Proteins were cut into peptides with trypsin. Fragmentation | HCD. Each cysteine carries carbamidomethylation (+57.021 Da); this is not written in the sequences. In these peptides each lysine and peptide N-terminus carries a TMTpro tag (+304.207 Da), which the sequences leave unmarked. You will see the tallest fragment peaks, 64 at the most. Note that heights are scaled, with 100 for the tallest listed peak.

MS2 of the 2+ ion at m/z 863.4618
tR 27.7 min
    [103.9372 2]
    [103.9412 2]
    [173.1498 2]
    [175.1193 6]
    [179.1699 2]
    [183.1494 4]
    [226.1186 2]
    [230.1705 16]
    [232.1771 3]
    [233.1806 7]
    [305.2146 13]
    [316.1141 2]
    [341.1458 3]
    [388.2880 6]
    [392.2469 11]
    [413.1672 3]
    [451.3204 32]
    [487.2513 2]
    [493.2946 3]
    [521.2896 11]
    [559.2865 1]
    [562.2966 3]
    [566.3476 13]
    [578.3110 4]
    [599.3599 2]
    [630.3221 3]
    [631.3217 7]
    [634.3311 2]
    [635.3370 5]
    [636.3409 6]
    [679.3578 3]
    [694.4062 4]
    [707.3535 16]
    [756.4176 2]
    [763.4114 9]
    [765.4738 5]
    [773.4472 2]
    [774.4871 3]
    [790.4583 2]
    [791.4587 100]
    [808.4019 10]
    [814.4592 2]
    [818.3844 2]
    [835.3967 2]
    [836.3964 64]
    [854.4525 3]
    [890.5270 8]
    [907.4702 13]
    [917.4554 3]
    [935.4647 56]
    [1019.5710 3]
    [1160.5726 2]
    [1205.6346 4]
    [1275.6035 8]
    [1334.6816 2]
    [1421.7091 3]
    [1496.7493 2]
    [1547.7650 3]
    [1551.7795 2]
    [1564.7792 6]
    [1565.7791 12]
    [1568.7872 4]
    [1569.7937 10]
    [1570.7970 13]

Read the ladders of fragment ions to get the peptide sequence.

The precursor m/z of 863.4618 at charge 2+ translates to a neutral mass of 1724.909 Da.

y ions in order from the C-terminus, measured from water plus a proton (19.018):
y1 451.3204: +432.3026 = K(+304.21)
y2 566.3476: +115.0272 = D
y3 694.4062: +128.0586 = Q
y4 791.4587: +97.0525 = P
y5 890.5270: +99.0683 = V
y6 1019.5710: +129.0440 = E
y? 1205.6346: +186.0636 = tentatively W, or A + D, or E + G, order unknown
y? 1334.6816: +129.0470 = E
Last y -> MH+ (whole peptide): 391.23 = S with the terminal +304.21

From the N-terminus, the b series, with one proton (1.007) as its origin:
b1 392.2469: +391.2396 = S with the terminal +304.21
b2 521.2896: +129.0427 = E
b3 578.3110: +57.0214 = G
b4 707.3535: +129.0425 = E
b5 836.3964: +129.0429 = E
b6 935.4647: +99.0683 = V
b8 1160.5726: +225.1079 = tentatively P + Q, order unknown
b9 1275.6035: +115.0309 = D
What is left from the last b ion to MH+ less water: 432.30 = K(+304.21)

For the matched peptide, SEGEEVPQDK, the calculated mass is 1724.908 Da.

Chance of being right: 99%
Peak labels:
y1: 451.3204
y2: 566.3476
y3: 694.4062
y4: 791.4587
y5: 890.5270
y6: 1019.5710
y8: 1205.6346
y9: 1334.6816
b1: 392.2469
b2: 521.2896
b3: 578.3110
b4: 707.3535
b5: 836.3964
b6: 935.4647
b8: 1160.5726
b9: 1275.6035
y4-18: 773.4472
b5-18: 818.3844
b6-18: 917.4554
a2: 493.2946
a4: 679.3578
a5: 808.4019
a6: 907.4702
parent-18(2+): 854.4525
int PQ: 226.1186
int EGE: 316.1141
int PQD: 341.1458
intact tag: 305.2146